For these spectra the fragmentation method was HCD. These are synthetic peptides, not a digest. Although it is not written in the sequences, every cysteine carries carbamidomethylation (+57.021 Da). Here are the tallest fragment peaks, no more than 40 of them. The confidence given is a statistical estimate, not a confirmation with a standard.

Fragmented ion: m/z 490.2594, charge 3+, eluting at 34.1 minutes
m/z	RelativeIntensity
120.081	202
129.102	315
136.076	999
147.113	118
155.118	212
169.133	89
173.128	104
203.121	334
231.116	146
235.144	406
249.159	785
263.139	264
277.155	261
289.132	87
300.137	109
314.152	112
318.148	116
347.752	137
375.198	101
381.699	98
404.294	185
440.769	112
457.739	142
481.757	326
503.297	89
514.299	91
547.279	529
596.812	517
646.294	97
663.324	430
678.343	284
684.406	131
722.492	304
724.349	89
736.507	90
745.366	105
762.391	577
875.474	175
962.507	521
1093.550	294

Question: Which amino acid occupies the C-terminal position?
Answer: Lysine, symbol K.

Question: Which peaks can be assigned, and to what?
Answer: 129.102 = y1-H2O, 136.076 = immonium Y, 147.113 = y1, 203.121 = int. VM-CO, 231.116 = int. VM, 235.144 = int. YV-CO, 249.159 = a2, 263.139 = int. YV, 277.155 = b2, 289.132 = int. CK, 300.137 = int. VMS-H2O, 318.148 = int. VMS, 375.198 = y3, 381.699 = y6^2+, 481.757 = y8^2+, 503.297 = y4, 547.279 = y9^2+, 596.812 = y10^2+, 646.294 = y5-NH3, 663.324 = y5, 678.343 = y11^2+, 745.366 = y6-NH3, 762.391 = y6, 875.474 = y7, 962.507 = y8, 1093.550 = y9

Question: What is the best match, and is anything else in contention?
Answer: IYVMSIVCKNNK, probability 99%

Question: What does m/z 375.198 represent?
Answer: m/z 375.198 is assigned as y3, that is, the last 3 residues (NNK), charge 1+.

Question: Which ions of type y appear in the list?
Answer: y1, y3, y4, y5, y6, y7, y8, y9, y10 and y11.

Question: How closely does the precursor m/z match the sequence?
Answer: Since the calculated m/z is 490.2599, the error works out to -1.0 ppm.

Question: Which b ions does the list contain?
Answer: b2.